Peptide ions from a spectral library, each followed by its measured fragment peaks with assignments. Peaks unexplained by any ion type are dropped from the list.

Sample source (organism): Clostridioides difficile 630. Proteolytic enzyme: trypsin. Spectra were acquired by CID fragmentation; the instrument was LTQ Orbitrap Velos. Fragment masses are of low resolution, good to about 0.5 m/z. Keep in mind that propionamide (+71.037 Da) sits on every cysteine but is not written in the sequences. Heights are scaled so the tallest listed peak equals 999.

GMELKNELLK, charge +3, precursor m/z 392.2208
161.0 <83> (a2),
189.0 <87> (b2),
280.3 <65> (b5^2),
318.2 <21> (b3),
373.2 <115> (y3),
429.4 <159> (y7^2),
484.9 <399> (y8-H2O^2),
494.0 <999> (y8^2)
Confidence: 99%

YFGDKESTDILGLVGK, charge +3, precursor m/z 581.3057
283.2 <158> (a2),
311.1 <101> (b2),
408.2 <86> (y8^2),
473.3 <391> (y5),
522.2 <137> (b9^2),
586.4 <67> (y6),
594.4 <259> (b5-NH3),
621.5 <117> (y12-H2O^2),
635.4 <146> (b11^2),
663.8 <47> (b12^2),
699.4 <94> (y7),
707.4 <95> (y14-H2O^2),
716.5 <999> (y14^2),
814.5 <66> (y8),
1043.4 <109> (b9),
1156.5 <72> (b10)
Confidence: 99%

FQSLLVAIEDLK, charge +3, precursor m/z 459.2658
260.2 <56> (y2),
309.2 <119> (y5^2),
344.8 <664> (y6^2 or b6^2),
375.3 <66> (y3),
380.3 <392> (b7^2),
394.4 <257> (y7^2),
436.9 <216> (b8^2),
476.3 <31> (b4),
501.4 <23> (b9^2),
504.3 <408> (y4),
505.4 <55> (y4 M+1),
571.4 <47> (b5-H2O),
572.5 <21> (b5-H2O M+1),
589.4 <470> (b5),
590.5 <70> (b5 M+1),
617.4 <468> (y5),
618.4 <64> (y5 M+1),
688.4 <999> (y6 or b6),
759.5 <166> (b7),
760.5 <39> (b7 M+1),
787.4 <39> (y7),
872.5 <15> (b8)
Confidence: 99%